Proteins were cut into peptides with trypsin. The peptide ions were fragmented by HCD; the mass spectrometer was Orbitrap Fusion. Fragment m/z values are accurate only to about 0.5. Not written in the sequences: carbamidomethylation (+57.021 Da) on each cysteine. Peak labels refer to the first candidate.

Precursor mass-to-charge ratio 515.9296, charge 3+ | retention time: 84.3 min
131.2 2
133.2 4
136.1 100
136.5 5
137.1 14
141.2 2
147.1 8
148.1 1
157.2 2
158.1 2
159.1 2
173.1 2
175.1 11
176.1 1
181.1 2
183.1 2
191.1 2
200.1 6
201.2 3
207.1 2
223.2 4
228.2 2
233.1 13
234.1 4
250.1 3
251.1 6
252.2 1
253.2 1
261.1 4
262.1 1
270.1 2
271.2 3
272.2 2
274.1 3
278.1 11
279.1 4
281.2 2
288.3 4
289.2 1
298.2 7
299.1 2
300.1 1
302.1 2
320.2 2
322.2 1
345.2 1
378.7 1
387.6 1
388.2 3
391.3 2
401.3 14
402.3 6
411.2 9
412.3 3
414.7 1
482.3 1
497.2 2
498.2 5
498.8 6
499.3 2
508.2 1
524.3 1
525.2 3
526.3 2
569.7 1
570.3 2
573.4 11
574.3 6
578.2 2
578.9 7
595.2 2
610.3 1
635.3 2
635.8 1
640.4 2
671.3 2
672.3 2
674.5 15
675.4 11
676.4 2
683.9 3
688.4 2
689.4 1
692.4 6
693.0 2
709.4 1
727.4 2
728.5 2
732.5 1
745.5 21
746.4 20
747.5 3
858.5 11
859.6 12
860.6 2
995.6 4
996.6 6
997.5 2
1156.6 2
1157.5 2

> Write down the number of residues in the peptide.
Residues: 13.

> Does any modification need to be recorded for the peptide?
Negative.

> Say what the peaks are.
175.1	y_1 +R
288.3	y_2 +L
401.3	y_3 +L
573.4	y_5 +GD
674.5	y_6 +T
745.5	y_7 +A
858.5	y_8 +L
995.6	y_9 +H
278.1	b_2 +YN
688.4	b_5 +LCH
157.2	y_1-H2O
271.2	y_2-NH3
261.1	b_2-NH3
250.1	a_2
136.1	imm Y
689.4	b_5 13C

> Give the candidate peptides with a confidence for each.
YNLCHLATGDLLR
How sure: confident, 99%